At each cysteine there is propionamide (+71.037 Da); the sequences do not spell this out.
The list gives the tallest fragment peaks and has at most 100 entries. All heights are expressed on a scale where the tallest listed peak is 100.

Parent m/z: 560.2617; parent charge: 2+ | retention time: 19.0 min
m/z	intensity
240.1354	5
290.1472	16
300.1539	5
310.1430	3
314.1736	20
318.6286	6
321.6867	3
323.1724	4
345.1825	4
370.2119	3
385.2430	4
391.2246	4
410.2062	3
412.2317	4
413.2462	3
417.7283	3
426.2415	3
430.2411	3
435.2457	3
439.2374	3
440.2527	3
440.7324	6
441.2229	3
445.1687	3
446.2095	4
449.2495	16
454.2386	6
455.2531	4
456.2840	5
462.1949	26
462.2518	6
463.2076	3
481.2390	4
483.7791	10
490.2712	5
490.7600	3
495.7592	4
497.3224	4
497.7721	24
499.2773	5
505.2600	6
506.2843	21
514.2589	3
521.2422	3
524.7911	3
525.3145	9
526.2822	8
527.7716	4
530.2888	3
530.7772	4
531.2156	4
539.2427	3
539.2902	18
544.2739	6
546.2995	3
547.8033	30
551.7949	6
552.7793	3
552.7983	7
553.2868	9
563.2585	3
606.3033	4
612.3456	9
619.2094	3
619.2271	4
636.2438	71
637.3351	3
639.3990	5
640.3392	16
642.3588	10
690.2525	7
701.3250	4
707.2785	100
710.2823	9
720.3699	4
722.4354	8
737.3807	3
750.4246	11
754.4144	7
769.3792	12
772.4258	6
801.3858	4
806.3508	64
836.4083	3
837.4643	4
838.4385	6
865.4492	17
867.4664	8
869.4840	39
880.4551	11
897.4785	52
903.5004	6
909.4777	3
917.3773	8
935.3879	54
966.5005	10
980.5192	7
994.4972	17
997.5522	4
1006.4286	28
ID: LAEVACGDDR (confidence 0.99)
Molecular formula: C44H74N14O18S; Monoisotopic mass: 1118.5026 Da; Error: +5.6 ppm; Explained intensity: 39%; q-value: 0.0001; Order taken from the database: G7-D8, D9-R10
Matched peaks:
290.15	y2
314.17	b3
318.63	y5(2+)
413.25	b4
445.17	y4-NH3
462.19	y4
619.21	y5-NH3
636.24	y5
690.25	y6-NH3
707.28	y6
806.35	y7
917.38	y8-H2O
935.39	y8
1006.43	y9

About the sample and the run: The origin of the sample is Homo sapiens. Conditions of this sample: material: cerebral cortex; clinical group: Alzheimer disease; extract: sarkosyl-insoluble fraction. The enzyme used for digestion was trypsin. Mass spectrometer used: timsTOF Pro.